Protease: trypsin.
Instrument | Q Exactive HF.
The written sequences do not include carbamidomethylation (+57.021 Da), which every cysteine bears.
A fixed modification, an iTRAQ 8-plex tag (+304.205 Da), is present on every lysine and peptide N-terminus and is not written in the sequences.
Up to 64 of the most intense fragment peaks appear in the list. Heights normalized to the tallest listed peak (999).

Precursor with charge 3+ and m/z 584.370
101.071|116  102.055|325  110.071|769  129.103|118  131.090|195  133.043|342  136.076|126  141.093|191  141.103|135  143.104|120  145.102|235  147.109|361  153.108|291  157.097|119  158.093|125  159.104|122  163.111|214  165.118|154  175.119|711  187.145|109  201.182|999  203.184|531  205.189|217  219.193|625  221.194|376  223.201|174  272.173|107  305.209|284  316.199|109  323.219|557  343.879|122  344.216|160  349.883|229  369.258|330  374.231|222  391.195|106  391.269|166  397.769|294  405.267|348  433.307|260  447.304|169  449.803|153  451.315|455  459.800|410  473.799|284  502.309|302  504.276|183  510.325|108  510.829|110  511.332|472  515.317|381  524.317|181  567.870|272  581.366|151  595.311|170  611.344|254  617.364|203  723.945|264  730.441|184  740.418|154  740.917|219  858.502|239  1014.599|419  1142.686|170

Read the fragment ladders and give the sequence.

The 3+ precursor ion, m/z 584.370, has neutral mass 1750.088 Da.

The y series goes from the C-terminus, and its starting value is water plus a proton (19.018):
y1 175.119: +156.101 = R
y3 391.195: +216.076 = possibly D + T, or E + S
y4 504.276: +113.081 = L/I
y5 617.364: +113.088 = L/I
y6 730.441: +113.077 = L/I
y7 858.502: +128.061 = Q
y(n) 1014.599: +156.097 = possibly R, or G + V
Step from the final y ion to the whole peptide (MH+): 736.50 = K(+304.21) with the terminal +304.21

What the steps support is K[gap 156.097]QLLL[gap 216.076]R; they leave the rest open. L is written for L/I.

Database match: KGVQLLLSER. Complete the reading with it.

GV accounts for the 156.097 gap (calc. 156.090).
SE accounts for the 216.076 gap (calc. 216.075).
The peptide's calculated mass is 1750.093 Da.

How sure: 0.99
Fragment assignments:
- imm Q, 101.071
- imm E, 102.055
- y1-17, 158.093
- y1, 175.119
- b1^2+, 369.258
- y3, 391.195
- b2^2+, 397.769
- b3^2+, 447.304
- y4, 504.276
- b4^2+, 511.332
- b5^2+, 567.870
- y5, 617.364
- y6, 730.441
- y7, 858.502
- y9, 1014.599